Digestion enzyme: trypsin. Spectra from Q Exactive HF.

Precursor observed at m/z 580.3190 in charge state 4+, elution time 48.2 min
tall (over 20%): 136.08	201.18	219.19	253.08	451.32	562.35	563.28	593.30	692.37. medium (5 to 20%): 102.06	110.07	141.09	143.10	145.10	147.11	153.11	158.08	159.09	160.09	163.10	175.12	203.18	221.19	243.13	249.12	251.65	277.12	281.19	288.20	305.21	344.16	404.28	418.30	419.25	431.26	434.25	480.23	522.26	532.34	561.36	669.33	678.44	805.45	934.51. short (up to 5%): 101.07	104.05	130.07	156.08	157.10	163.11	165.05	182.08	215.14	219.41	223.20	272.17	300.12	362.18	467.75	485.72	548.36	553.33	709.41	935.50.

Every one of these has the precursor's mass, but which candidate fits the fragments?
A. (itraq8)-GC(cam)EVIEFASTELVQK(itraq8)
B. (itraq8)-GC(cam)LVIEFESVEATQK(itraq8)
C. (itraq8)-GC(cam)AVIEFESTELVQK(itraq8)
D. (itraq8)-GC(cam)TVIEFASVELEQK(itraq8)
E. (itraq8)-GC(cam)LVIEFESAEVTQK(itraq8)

C
Matched b and y ions by option: 3 for A, 2 for B, 7 for C, 2 for D and 2 for E.

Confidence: 99%
Annotation:
451.32: y1
678.44: y3
522.26: b2
593.30: b3
692.37: b4
805.45: b5
934.51: b6
561.36: y2-H2O
562.35: y2-NH3
101.07: Imm-Q
102.06: Imm-E
305.21: intact tag